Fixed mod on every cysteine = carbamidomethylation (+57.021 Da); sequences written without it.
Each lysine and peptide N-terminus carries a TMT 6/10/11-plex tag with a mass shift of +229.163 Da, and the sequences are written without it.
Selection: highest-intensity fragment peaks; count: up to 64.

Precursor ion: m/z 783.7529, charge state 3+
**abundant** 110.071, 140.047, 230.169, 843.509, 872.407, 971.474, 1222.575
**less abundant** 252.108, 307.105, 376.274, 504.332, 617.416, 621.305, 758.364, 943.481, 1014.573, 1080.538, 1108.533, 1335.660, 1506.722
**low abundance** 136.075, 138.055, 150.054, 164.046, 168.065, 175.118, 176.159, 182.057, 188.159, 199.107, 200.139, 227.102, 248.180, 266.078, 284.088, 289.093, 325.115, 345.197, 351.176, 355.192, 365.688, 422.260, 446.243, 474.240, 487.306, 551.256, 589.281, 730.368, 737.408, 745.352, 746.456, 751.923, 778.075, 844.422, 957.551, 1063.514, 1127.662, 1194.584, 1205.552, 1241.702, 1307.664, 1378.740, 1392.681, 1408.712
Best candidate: DEFHNVHNLGNPELQK
Confidence: confident
PTMs: only the fixed ones; Precursor error: +3.8 ppm; Share of listed intensity explained: 79%; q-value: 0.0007; Species: Nematostella vectensis; Measured neutral mass: 2348.237 Da; Order not fixed by the main ion series: none
Fragment matches: b5 (872.407) | H immonium (110.071) | y5 (843.509) | b8 (1222.575) | b6 (971.474) | cleaved tag (230.169) | b4 (758.364) | y1 (376.274) | b7 (1108.533) | y7 (1014.573) | y3 (617.416) | y2 (504.332) | a7 (1080.538) | HN internal (252.108) | a6 (943.481) | b3 (621.305) | b9 (1335.660) | b11 (1506.722) | y8 (1127.662) | b10 (1392.681) | y9 (1241.702) | a8 (1194.584) | b8-NH3 (1205.552) | b1 (345.197) | b2 (474.240) | y4 (746.456) | y5++ (422.260) | PE internal (227.102) | b11-NH3++ (745.352) | y6 (957.551) | parent-NH3+++ (778.075) | y2-NH3 (487.306) | PE-CO internal (199.107) | a4 (730.368) | a9 (1307.664) | HNV internal (351.176) | a2 (446.243)

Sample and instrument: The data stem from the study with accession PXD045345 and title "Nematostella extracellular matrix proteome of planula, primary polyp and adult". The sample was obtained from Nematostella vectensis. Conditions of this sample: material: decellularized mesoglea (extracellular matrix). The peptides come from proteins digested with trypsin. Recorded on Q Exactive.